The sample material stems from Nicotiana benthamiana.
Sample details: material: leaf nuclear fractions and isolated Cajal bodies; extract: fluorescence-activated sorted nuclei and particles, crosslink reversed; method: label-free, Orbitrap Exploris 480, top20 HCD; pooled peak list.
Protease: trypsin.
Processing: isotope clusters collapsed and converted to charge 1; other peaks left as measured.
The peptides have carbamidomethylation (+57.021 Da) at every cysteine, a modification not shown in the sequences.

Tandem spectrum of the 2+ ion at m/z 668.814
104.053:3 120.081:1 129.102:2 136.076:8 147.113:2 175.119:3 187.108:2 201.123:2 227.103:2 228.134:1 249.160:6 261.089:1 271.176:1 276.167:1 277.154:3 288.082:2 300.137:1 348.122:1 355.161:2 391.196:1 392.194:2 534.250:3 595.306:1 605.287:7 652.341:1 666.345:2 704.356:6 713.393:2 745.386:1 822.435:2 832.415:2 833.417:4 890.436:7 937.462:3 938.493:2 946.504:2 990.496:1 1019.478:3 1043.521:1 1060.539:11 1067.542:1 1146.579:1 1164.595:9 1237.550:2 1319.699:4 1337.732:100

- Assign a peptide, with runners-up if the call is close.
  VSMEWVAGDNTK
P(correct): 99%

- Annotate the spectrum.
  147.11 [y1]; 534.25 [y5]; 605.29 [y6]; 704.36 [y7]; 890.44 [y8]; 1019.48 [y9]; 1237.55 [y11]; 187.11 [b2]; 129.10 [y1-H2O]; 300.14 [b3-H2O]; 104.05 [imm(M)]